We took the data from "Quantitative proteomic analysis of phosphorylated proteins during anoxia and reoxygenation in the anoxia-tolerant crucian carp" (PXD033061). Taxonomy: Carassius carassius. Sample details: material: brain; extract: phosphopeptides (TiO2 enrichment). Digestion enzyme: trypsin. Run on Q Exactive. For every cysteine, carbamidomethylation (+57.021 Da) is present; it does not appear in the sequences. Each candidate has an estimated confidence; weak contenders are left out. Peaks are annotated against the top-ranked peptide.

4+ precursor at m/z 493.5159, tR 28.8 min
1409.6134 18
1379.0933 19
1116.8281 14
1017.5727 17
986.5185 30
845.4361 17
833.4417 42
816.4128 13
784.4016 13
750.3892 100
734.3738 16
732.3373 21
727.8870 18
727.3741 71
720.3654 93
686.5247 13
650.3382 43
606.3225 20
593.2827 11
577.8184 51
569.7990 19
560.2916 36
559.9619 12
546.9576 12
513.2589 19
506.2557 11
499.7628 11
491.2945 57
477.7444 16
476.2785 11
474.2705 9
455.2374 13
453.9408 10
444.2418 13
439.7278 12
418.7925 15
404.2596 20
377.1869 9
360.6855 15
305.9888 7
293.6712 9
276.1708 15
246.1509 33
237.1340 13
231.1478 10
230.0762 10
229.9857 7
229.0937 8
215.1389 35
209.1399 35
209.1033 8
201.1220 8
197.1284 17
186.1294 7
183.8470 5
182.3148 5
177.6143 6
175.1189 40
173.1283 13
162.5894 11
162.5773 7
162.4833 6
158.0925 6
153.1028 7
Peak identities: 175.1189: y1, 404.2596: y3, 491.2945: y4, 246.1509: y4++, 606.3225: y5, 720.3654: y6, 360.6855: y6++, 833.4417: y7, 1017.5727: y9, 577.8184: y10++, 727.3741: y13++, 276.1708: b2, 477.7444: b8++, 513.2589: b9++, 569.7990: b10++, 784.4016: b14++, 158.0925: y1-NH3, 474.2705: y4-NH3, 816.4128: y7-NH3, 209.1033: int AH, 229.0937: int NN, 230.0762: int ND
Rank 1: FKEINNAHAILNDSTKR (confident)
Formula: C85H139N27O27
Calculated mass: 1970.0334 Da
Precursor mass error: +0.6 ppm
Explained intensity: 46%
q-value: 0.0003
Measured neutral mass: 1970.034 Da